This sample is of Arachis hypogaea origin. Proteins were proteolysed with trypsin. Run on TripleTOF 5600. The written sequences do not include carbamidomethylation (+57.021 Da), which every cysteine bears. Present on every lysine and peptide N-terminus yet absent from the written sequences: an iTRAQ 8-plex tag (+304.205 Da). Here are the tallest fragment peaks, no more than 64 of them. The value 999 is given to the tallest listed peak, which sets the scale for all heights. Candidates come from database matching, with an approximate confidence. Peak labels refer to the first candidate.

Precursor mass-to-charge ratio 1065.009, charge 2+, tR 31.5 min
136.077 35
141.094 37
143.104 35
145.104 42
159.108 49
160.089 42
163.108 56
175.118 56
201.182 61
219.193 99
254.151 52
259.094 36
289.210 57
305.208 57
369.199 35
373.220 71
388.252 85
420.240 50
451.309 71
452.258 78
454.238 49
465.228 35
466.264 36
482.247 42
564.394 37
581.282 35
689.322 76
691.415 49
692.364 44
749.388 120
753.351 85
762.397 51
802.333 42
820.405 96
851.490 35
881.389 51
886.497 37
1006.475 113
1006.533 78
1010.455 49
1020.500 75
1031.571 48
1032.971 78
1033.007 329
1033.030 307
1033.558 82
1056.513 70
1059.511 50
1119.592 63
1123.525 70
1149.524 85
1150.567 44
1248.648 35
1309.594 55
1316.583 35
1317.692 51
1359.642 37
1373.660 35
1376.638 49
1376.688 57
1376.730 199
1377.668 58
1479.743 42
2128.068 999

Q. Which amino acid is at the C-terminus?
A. Arginine, R.

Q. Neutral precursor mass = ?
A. 2128.003 Da. Working: subtract the proton mass 1.00728 from the m/z, then multiply by 2.

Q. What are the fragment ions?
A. immonium Y at 136.077; y(1)+ at 175.118; cleaved tag at 305.208; b(1)+ at 452.258; y(4)-NH3+ at 465.228; y(4)+ at 482.247; b(2)+ at 581.282; y(6)+ at 692.364; y(7)+ at 749.388; b(4)+ at 753.351; y(8)+ at 820.405; b(5)+ at 881.389; y(9)+ at 1006.533; b(6)+ at 1010.455; parent-CH4SO++ at 1033.007; parent-NH3++ at 1056.513; b(7)-CH4SO+ at 1059.511; y(10)+ at 1119.592; b(7)+ at 1123.525; y(11)+ at 1248.648; b(8)+ at 1309.594; y(12)-NH3+ at 1359.642; b(10)-CH4SO+ at 1373.660; y(12)+ at 1376.688; y(12)+ M+1 at 1377.668

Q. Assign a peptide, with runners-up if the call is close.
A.
1) M[Oxidation]EGDQEIWAGPLSGYR - 0.99

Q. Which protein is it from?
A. Alpha-galactosidase (Ahy_A04g018690, A0A445DEB0), residues 326 to 341.